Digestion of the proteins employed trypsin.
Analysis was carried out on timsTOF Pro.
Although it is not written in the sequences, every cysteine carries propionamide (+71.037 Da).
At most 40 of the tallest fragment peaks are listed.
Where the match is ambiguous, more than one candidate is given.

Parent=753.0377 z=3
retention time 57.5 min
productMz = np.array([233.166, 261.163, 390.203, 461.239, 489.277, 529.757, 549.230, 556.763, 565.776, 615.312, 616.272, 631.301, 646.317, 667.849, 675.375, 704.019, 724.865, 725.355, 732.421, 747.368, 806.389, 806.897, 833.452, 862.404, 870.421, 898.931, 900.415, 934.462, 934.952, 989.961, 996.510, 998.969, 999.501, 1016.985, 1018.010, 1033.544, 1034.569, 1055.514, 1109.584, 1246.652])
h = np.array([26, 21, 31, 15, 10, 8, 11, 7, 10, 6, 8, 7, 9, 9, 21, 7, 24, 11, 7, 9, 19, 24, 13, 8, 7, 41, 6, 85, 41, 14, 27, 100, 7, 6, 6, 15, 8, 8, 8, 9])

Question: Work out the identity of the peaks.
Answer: y18++ 998.969, y17++ 934.462, y16++ 898.931, b3+ 390.203, y9+ 996.510, a2+ 233.166, y13++ 724.865, y14++ iso1 806.897, b2+ 261.163, y6+ 675.375, y14++ 806.389, b4+ 461.239, y18-H2O++ 989.961, y8+ 833.452, y4+ 489.277, precursor-NH3+++ 747.368, y11+ 1246.652, b6+ 646.317, y19++ 1055.514, y10+ 1109.584, b11++ 631.301, y15++ 870.421, y11-NH3++ 615.312

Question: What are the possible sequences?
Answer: FIEAGQYN[Deamidated]SHLYGTSVQSVR - 0.90

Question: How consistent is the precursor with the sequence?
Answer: Taking 753.0343 as the calculated m/z, the error equals +4.5 ppm.